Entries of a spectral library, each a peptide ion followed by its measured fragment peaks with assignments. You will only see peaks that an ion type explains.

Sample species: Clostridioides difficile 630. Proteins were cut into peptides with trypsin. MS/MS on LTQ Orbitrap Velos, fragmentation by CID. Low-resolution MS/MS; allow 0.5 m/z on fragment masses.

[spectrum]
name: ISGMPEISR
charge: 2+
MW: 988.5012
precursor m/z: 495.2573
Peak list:
(173.1, 2.8%)(a2) (201.1, 7.1%)(b2) (240.1, 3.5%)(b3-H2O) (258.1, 5.7%)(b3) (262.1, 2.1%)(y2) (301.3, 3.0%)(y5^2) (361.2, 16.8%)(a4) (375.3, 1.3%)(y3)
(389.2, 26.2%)(b4) (390.3, 2.0%)(b4 isotope) (601.4, 100.0%)(y5) (602.4, 15.2%)(y5 isotope) (615.3, 1.1%)(b6) (732.5, 2.4%)(y6) (789.4, 38.1%)(y7) (790.4, 7.3%)(y7 isotope)
(876.5, 11.3%)(y8) (877.5, 3.5%)(y8 isotope)
Confidence: 0.99

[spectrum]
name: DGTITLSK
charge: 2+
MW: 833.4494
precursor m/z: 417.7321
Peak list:
(274.1, 2.9%)(b3) (408.8, 100.0%)(precursor-H2O^2) (448.3, 4.9%)(y4) (561.4, 6.2%)(y5) (662.5, 2.3%)(y6)
Confidence: 0.99

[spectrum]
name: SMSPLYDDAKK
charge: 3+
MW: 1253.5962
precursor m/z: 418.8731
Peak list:
(191.0, 7.4%)(a2) (219.0, 8.6%)(b2) (475.5, 10.0%)(y8^2) (510.0, 16.7%)(y9-H2O^2) (518.9, 100.0%)(y9^2) (584.3, 3.9%)(y10^2)
Confidence: 0.99

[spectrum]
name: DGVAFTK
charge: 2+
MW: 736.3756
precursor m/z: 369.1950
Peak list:
(145.0, 1.6%)(a2) (147.1, 2.2%)(y1) (173.0, 6.2%)(b2) (244.1, 10.6%)(a3) (248.1, 4.8%)(y2) (254.1, 7.7%)(b3-H2O) (272.1, 35.9%)(b3) (283.2, 2.5%)(y5^2)
(325.2, 4.9%)(b4-H2O) (343.1, 4.9%)(b4) (360.2, 41.8%)(precursor-H2O^2) (395.2, 13.4%)(y3) (466.2, 100.0%)(y4) (467.2, 4.0%)(y4 isotope) (472.2, 2.3%)(b5-H2O) (490.2, 2.1%)(b5)
(565.3, 14.7%)(y5) (573.3, 2.3%)(b6-H2O) (591.3, 2.2%)(b6)
Confidence: 0.99

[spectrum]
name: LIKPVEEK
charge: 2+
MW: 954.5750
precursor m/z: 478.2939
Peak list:
(199.2, 6.7%)(a2) (227.2, 3.5%)(b2) (258.2, 4.2%)(y2-H2O) (276.2, 7.0%)(y2) (365.3, 12.4%)(y6^2) (468.9, 100.0%)(precursor-H2O^2) (601.4, 28.2%)(y5) (602.4, 4.3%)(y5 isotope)
(680.5, 11.3%)(b6) (681.5, 2.9%)(b6 isotope) (711.5, 4.5%)(y6-H2O) (729.5, 26.6%)(y6) (730.5, 4.7%)(y6 isotope) (809.5, 2.1%)(b7) (842.5, 5.6%)(y7)
Confidence: 0.98

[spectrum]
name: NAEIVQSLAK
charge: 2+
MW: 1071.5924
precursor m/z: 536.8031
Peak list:
(158.1, 3.1%)(a2) (169.1, 5.4%)(b2-NH3) (186.1, 17.0%)(b2) (218.2, 4.0%)(y2) (315.1, 30.8%)(b3) (331.3, 2.5%)(y3) (410.3, 2.7%)(b4-H2O) (411.3, 3.5%)(b4-NH3)
(418.3, 18.4%)(y4) (428.2, 42.1%)(b4) (444.4, 2.5%)(y8^2) (479.8, 6.9%)(y9^2) (528.1, 56.6%)(precursor-H2O^2) (546.4, 23.5%)(y5) (547.5, 2.3%)(y5 isotope) (638.4, 2.6%)(b6-NH3)
(645.5, 100.0%)(y6) (646.4, 5.9%)(y6 isotope) (655.4, 11.2%)(b6) (742.5, 3.3%)(b7) (758.6, 80.8%)(y7) (759.6, 5.5%)(y7 isotope) (837.6, 3.8%)(b8-H2O) (855.5, 13.4%)(b8)
(869.7, 2.8%)(y8-H2O) (887.6, 79.7%)(y8) (888.6, 9.1%)(y8 isotope) (909.6, 3.8%)(b9-NH3) (926.6, 12.6%)(b9) (927.6, 3.2%)(b9 isotope) (940.6, 6.2%)(y9-H2O)
Confidence: 0.99